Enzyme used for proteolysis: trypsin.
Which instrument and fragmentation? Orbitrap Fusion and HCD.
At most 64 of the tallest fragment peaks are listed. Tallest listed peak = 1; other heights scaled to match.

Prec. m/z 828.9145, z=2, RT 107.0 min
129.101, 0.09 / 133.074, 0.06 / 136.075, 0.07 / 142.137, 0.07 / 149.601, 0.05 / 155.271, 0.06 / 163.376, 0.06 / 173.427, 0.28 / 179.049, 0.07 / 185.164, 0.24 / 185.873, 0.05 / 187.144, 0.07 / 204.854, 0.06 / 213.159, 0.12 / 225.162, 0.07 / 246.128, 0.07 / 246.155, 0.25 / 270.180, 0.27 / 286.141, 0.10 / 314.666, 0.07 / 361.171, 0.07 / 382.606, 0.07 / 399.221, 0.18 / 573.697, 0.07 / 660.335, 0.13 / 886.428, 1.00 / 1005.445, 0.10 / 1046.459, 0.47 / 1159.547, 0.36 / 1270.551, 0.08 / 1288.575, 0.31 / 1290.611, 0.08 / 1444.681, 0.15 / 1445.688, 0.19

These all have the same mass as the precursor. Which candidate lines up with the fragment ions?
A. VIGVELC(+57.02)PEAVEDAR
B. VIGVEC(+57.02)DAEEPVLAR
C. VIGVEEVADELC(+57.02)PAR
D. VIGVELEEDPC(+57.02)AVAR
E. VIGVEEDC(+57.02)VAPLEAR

A
Per candidate, the matched b and y ions number 9 for A, 6 for B, 6 for C, 7 for D and 6 for E.

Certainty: confident
Explained peaks: {"y2 +AR": 246.155, "y6": 660.335, "y8 +PE": 886.428, "y9 +C(+57.02)": 1046.459, "y10 +L": 1159.547, "y11 +E": 1288.575, "y13 +GV": 1444.681, "b2 +VI": 213.159, "b3 +G": 270.180, "y11-H2O": 1270.551, "a2": 185.164, "int. GVE": 286.141, "int. IGVE": 399.221, "y13 iso1": 1445.688}